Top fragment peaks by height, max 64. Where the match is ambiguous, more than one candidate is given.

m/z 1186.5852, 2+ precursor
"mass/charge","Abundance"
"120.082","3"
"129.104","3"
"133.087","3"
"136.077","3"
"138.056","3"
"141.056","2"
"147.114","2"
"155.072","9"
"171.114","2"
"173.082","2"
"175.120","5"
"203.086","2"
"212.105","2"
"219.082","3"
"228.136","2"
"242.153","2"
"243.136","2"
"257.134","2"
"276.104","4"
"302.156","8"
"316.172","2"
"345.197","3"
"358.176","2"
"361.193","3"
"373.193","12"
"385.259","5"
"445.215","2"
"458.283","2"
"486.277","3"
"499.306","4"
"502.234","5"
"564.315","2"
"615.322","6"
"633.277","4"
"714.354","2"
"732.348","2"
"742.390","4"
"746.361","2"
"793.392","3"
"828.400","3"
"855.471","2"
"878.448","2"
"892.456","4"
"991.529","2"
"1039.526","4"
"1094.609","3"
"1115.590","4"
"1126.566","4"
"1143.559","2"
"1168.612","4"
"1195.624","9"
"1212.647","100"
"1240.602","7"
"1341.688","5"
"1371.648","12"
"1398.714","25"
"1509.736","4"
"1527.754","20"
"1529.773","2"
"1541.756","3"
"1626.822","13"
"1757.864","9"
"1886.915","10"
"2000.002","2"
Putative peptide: GIMAIEMVEGEPPYLNENPLR
Estimated probability: 99%
Molecular formula: C104H166N26O33S2
Matched intensity: 72%
Neutral mass: 2371.156 Da
Specificity: one end was not made by the enzyme
Residues the ladder does not order: G1-I2, P13-Y14, N16-E17, P19-L20
Assigned peaks: imm. Y at 136.077, b2 at 171.114, y1 at 175.120, internal MA at 203.086, internal NP at 212.105, internal LN at 228.136, internal IE at 243.136, b3 at 302.156, internal IMA at 316.172, a4 at 345.197, internal PPY at 358.176, b4 at 373.193, y3 at 385.259, internal MAIE at 445.215, a5 at 458.283, b5 at 486.277, y4 at 499.306, b6 at 615.322, internal PPYLNE at 714.354, y6 at 742.390, b7 at 746.361, y7 at 855.471, y9 at 1115.590, y10-NH3 at 1195.624, y10 at 1212.647, y11 at 1341.688, y12 at 1398.714, y13-H2O at 1509.736, y13 at 1527.754, y14 at 1626.822, y15 at 1757.864, y16 at 1886.915, y17 at 2000.002

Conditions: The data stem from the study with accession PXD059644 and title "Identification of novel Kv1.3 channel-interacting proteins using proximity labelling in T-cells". The sample analysed here came from Homo sapiens. Proximity-labelling proteomics to find proteins interacting with the Kv1.3 potassium channel in Jurkat T cells. TurboID was fused to the N or C terminus of Kv1.3, or to a C-terminal fusion lacking the PDZ-binding motif, and stably expressed. Biotinylated proteins (streptavidin pull-down) and whole-cell proteomes were compared with untransduced control cells (n=3 per group). Recorded for this sample: strain: Jurkat clone E6-1; material: cells; medium: RPMI-1640 with 10% FBS. Digested with trypsin. The mass spectrometer used for acquisition was Q Exactive. Multiply charged fragments may be listed at their singly charged m/z, since the data were charge-deconvoluted.